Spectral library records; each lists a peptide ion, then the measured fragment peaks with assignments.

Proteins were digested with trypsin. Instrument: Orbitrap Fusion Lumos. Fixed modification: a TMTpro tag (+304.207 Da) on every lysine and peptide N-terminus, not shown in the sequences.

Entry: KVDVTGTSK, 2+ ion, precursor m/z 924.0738
226.813[79]
226.829[116]
230.170[160]
232.176[46]
233.180[103]
260.842[12]
282.610[14]
305.214[100] = intact tag
388.288[65]
451.320[142] = y1
472.443[15]
476.309[49]
476.954[12]
477.027[18]
479.737[13]
532.836[13]
538.352[138] = y2
576.374[17]
639.401[58] = y3
696.421[175] = y4
698.916[25] = b8++
709.519[59] = a1
736.513[41]
737.516[366] = b1
745.324[21]
771.967[76]
790.479[24]
796.488[21]
797.468[199] = y5
807.983[26]
808.588[29] = a2
809.492[30]
834.999[22]
836.585[138] = b2
889.543[23]
893.053[29]
895.543[21]
896.536[274] = y6
902.062[93]
906.062[28]
915.068[202] = parent-H2O++
951.610[512] = b3
1011.563[162] = y7
1022.684[27] = a4
1050.680[202] = b4
1107.702[18]
1110.631[190] = y8
1123.741[19]
1133.703[19]
1151.727[138] = b5
1208.751[64] = b6
1265.782[17]
1291.781[25] = b7-H2O
1309.797[64] = b7
1381.812[19]
1383.794[18]
1396.826[62] = b8
1414.838[44]
1453.835[35]
1459.847[25]
1460.865[25]
1524.896[31]
1528.870[29]
1530.891[32]
1536.900[32]
1542.939[100]
1599.947[25]
1614.971[99]
1617.976[148]
1686.006[1000]
1689.013[621]
1692.018[570]
1714.009[21]
1714.995[36]
1717.001[49]
1720.017[24]
Confidence in the match: 99%

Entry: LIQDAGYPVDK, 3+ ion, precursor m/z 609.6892
136.075[581] = Imm-Y
169.133[332] = int(PV-CO)
197.128[85] = int(PV)
221.084[56]
225.043[37]
226.809[39]
226.825[278]
230.170[37]
239.094[94]
244.093[120] = int(QD)
281.051[26]
285.010[75]
299.060[110]
305.214[142] = intact tag
312.155[78] = int(PVD)
330.224[84]
355.069[484]
357.177[57] = int(IQD)
381.737[390] = y4++
387.736[196]
388.286[91]
390.303[72] = a1
415.036[29]
418.298[546] = b1
418.993[31]
423.256[26]
450.317[26]
451.319[493] = y1
458.263[20]
476.964[25]
503.386[26] = a2
522.353[28]
530.381[32]
531.381[531] = b2
548.333[30] = y2-H2O
565.342[49]
566.346[1000] = y2
576.370[42]
601.365[47]
603.377[32]
659.441[177] = b3
665.414[402] = y3
691.411[33]
745.232[24]
761.462[36]
762.466[803] = y4
773.467[31]
774.467[486] = b4
785.481[21]
790.485[23]
802.934[19]
817.506[33] = a5
845.504[196] = b5
884.514[35] = b6-H2O
894.482[23]
901.523[49]
902.524[873] = b6
982.558[23] = y6
1037.590[170] = a7
1056.661[20]
1060.610[22]
1065.588[123] = b7
1159.828[20]
1820.675[22]
Confidence in the match: 99%

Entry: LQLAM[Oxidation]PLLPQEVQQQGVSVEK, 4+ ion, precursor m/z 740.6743
183.149[277]
207.643[72]
211.144[162]
226.118[132]
226.811[76]
226.827[239]
230.169[93]
240.098[43]
245.095[50]
257.124[75]
273.682[68]
305.213[175] = intact tag
306.693[296]
324.228[87] = int(PLL)
330.224[331]
342.229[158]
355.161[310] = int(PQE)
356.226[172]
365.742[538]
388.287[268]
418.298[273] = b1
420.748[292]
439.260[519]
442.273[311]
451.319[768] = y1
454.230[222] = int(PQEV)
456.266[201]
490.777[213]
499.782[83]
515.319[187]
531.381[104]
538.352[367]
546.356[454] = b2
550.296[165]
564.405[116]
580.362[785] = y2
582.287[143] = int(PQEVQ)
585.814[137]
612.378[70]
633.426[78]
653.379[486]
659.441[477] = b3
667.346[256]
679.434[177] = y3
710.345[116] = int(PQEVQQ)
730.478[719] = b4
766.462[795] = y4
772.476[192]
774.538[219]
813.516[133] = b5-CH4SO
844.827[80]
853.494[102]
865.531[82] = y5
877.512[1000] = b5
880.983[81]
888.506[126]
905.502[41]
911.521[39]
922.554[191] = y6
924.537[61]
926.200[51]
932.516[71]
950.217[62]
972.891[46]
1023.650[38] = b7-CH4SO
1032.088[34]
1033.583[119] = y7-NH3
1050.607[63] = y7
1079.104[46]
1087.656[124] = b7
1099.578[40]
1111.631[39]
1120.577[72]
1136.731[66] = b8-CH4SO
1156.017[26]
1159.172[24]
1161.650[30] = y8-NH3
1170.628[32]
1178.676[63] = y8
1200.732[175] = b8
1233.668[29]
1304.705[35]
1306.716[48] = y9
1333.696[59]
1345.749[30]
1418.774[53]
1419.794[60]
1446.773[37]
2379.691[29]
2468.243[27]
2820.145[27]
2866.298[24]
2978.604[29]
2982.358[94]
Confidence in the match: 99%

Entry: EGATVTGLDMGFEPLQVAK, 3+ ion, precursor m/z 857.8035
120.080[104] = Imm-F
177.102[30] = int(GF-CO)
183.148[136] = int(PL-CO)
200.139[32] = int(QV-CO)
205.097[35] = int(GF)
211.143[113] = int(PL)
226.810[29]
226.825[205]
228.133[26] = int(QV)
230.169[40]
242.149[54] = int(LQ)
277.117[47] = int(FE)
286.138[58] = int(GLD)
304.095[60] = int(DMG)
305.213[48] = intact tag
339.201[403] = int(PLQ)
366.240[109]
372.713[97]
382.219[36]
387.186[201] = int(TGLD)
388.286[51]
423.237[125]
432.242[111]
434.256[122] = b1
438.271[79] = int(PLQV)
451.318[480] = y1
451.747[284]
480.312[146] = y6++
517.295[125]
521.354[34]
522.355[1000] = y2
562.313[147] = b3
565.802[94]
574.807[49]
575.248[38]
619.332[19]
621.423[521] = y3
645.348[82] = b4-H2O
659.835[39]
663.360[347] = b4
668.837[40]
669.341[40]
732.455[109] = y4-NH3
734.432[55] = a5
744.419[140] = b5-H2O
749.481[231] = y4
762.429[516] = b5
790.457[32]
833.344[18]
845.466[28] = b6-H2O
860.546[17]
862.563[52] = y5
863.477[221] = b6
902.484[46] = b7-H2O
914.015[19]
920.497[285] = b7
942.601[32]
958.610[15]
959.617[466] = y6
1005.583[29] = a8
1033.583[144] = b8
1070.651[33] = y7-H2O
1088.665[42] = y7
1130.596[13] = b9-H2O
1148.609[311] = b9
1279.648[81] = b10
1292.746[22] = y9
1318.648[15] = b11-H2O
1319.668[12]
1336.667[95] = b11
1455.747[27] = a12
1483.738[57] = b12
1584.781[19] = a13
1612.779[100] = b13
1613.786[127] = b13 M+1
2556.285[11]
Confidence in the match: 99%

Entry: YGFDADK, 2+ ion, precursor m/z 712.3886
226.816[201]
226.832[72]
230.170[107]
232.177[117]
233.179[120]
268.874[14]
292.184[13]
301.476[17]
304.229[16]
305.214[225] = intact tag
388.287[108]
440.283[200] = a1
451.320[660] = y1
462.467[15]
467.273[16]
468.277[367] = b1
476.248[16]
477.243[25]
523.246[17]
525.299[186] = b2
548.376[21]
549.319[15] = y2-NH3
566.345[153] = y2
582.556[14]
596.289[14]
637.383[458] = y3
644.372[98] = a3
652.291[30]
653.836[14]
672.365[131] = b3
689.389[23]
703.383[34] = parent-H2O++
745.406[23]
752.410[178] = y4
777.405[36]
787.393[599] = b4
796.363[38]
800.373[53]
813.326[23]
817.331[28]
830.340[28]
830.435[23] = a5
858.431[121] = b5
875.456[19]
899.480[82] = y5
949.170[16]
956.499[341] = y6
958.430[20]
959.424[22]
963.437[27]
973.456[408] = b6
991.467[103]
1030.462[33]
1031.450[27]
1032.469[19]
1033.452[20]
1038.476[32]
1093.504[18]
1101.510[25]
1119.563[217]
1156.044[17]
1173.586[15]
1191.600[92]
1194.607[54]
1245.616[109]
1249.629[61]
1262.634[678]
1263.633[1000]
1267.643[668]
Confidence in the match: 99%

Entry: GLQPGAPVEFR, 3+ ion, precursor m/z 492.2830
120.081[150] = Imm-F
155.081[232] = int(PG)
175.118[216] = y1
209.091[59]
226.118[136] = y3++
226.813[148]
226.829[161]
230.169[46]
233.180[44]
242.665[33]
249.123[36]
258.164[28]
274.186[51]
302.192[72]
305.160[75] = y2-NH3
305.215[76] = intact tag
322.187[335] = y2
323.170[41] = int(PGAP)
324.178[232] = y5++
326.170[123] = int(PVE)
362.235[909] = b1
388.253[77]
406.262[262]
447.324[317] = a2
451.229[178] = y3
451.320[128]
475.319[925] = b2
484.323[373]
505.330[270]
522.358[42]
550.298[223] = y4
566.346[171]
575.383[107] = a3
590.343[47]
592.327[88]
603.377[745] = b3
613.365[71]
623.366[36]
630.326[79] = y5-NH3
633.388[102]
647.349[1000] = y5
705.409[44]
718.388[146] = y6
740.425[130] = b5-NH3
745.423[34]
747.434[118]
757.450[63] = b5
762.428[59]
775.408[466] = y7
823.500[51]
841.497[56]
855.440[50] = y8-NH3
872.460[751] = y8
1156.061[45]
Confidence in the match: 99%